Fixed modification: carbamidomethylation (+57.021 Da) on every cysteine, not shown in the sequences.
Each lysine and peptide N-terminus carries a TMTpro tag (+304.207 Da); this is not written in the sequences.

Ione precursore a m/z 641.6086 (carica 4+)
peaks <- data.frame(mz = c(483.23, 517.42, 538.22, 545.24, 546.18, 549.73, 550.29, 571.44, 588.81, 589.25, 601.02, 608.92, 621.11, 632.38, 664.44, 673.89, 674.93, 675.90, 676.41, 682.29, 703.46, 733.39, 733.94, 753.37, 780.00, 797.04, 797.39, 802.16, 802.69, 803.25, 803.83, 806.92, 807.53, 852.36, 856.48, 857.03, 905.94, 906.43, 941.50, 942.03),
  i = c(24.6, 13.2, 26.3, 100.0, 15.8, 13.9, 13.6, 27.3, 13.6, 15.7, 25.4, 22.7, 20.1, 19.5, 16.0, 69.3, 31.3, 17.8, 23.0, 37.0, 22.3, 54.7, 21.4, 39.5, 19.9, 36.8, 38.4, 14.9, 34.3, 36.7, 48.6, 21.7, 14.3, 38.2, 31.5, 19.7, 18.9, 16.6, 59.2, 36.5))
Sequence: LVGETGGKDFVVAHPSADR
Confidence: possible
Also possible: IVGETGGKDFVVAHPSADR, possible
These differ only by I and L, which have the same mass.
Identified fragments, taking the likeliest candidate:
mz,ion
517.42,b2
545.24,y5
546.18,y5 isotope
549.73,y10^2+
673.89,b14^3+
682.29,y6
703.46,b4
733.39,b9^2+
753.37,y7
797.39,b18^3+
806.92,b10^2+
852.36,y8
856.48,b11^2+
905.94,b12^2+
941.50,b13^2+

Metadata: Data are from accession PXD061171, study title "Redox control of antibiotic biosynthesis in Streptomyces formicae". Species: Streptomyces formicae. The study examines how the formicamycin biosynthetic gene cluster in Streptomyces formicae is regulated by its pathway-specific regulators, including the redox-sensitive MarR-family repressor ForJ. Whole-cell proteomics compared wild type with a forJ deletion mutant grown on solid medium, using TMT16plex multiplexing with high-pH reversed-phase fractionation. Biomass from SFM agar (5 days, cellophane) lysed in SDS, chloroform/methanol precipitation, trypsin digestion in SDC, TMT16plex labelling, pooled, high-pH reversed-phase fractionation, LC-MS/MS on Orbitrap Eclipse. Digestion of the proteins employed trypsin. Fragmentation by CID; spectra measured on Orbitrap Eclipse. Fragments were measured at unit resolution, so match them within 0.5 m/z.